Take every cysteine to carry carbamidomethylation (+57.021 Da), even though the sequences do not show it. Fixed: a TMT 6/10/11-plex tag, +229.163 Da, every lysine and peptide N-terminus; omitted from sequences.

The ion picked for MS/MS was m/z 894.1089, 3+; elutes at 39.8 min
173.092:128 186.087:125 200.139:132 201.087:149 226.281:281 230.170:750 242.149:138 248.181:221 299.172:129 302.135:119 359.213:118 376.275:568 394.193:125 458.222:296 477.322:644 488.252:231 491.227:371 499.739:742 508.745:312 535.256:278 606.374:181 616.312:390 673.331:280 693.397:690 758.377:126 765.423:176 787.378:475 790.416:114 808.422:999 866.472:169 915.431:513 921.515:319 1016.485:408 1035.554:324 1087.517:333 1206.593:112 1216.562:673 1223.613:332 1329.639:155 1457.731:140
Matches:
#1 EEQGNQTAELQGMNIDSETK [0.99]
Modified residues: only the fixed ones
Chemical formula: C104[13C]8H184N28[15N]2O43S
Calculated monoisotopic mass: 2679.3063 Da
Matched intensity: 74%
Bond coverage: 18 of 19
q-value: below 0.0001
Protein's organism: Homo sapiens
Order not shown by the fragments: G12-M13
Annotation: y_5 = 808.42 | whole tag = 230.17 | y_4 = 693.40 | b_9 = 1216.56 | y_2 = 477.32 | y_1 = 376.28 | b_6 = 915.43 | b_5 = 787.38 | b_7 = 1016.49 | b_3 = 616.31 | b_8 = 1087.52 | y_9 = 1223.61 | y_7 = 1035.55 | y_6 = 921.52 | b_4 = 673.33 | b_2 = 488.25 | y_3 = 606.37 | b_10 = 1329.64 | internal AE = 201.09 | internal LQ = 242.15 | internal LQG = 299.17 | internal TA = 173.09 | internal QG = 186.09 | internal TAE = 302.14 | b_1 = 359.21 | y_5-H2O = 790.42 | y_9-NH3 = 1206.59

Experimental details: Source species: Homo sapiens. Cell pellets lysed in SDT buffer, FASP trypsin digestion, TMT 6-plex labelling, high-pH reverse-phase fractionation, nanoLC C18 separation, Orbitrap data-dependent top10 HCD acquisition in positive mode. Conditions of this sample: strain: SaOS-2; material: osteosarcoma cells; tmt mix: MST4 overexpression and empty vector control, three replicates each. The protease here was trypsin. MS instrument: Orbitrap Fusion | fragmentation: HCD.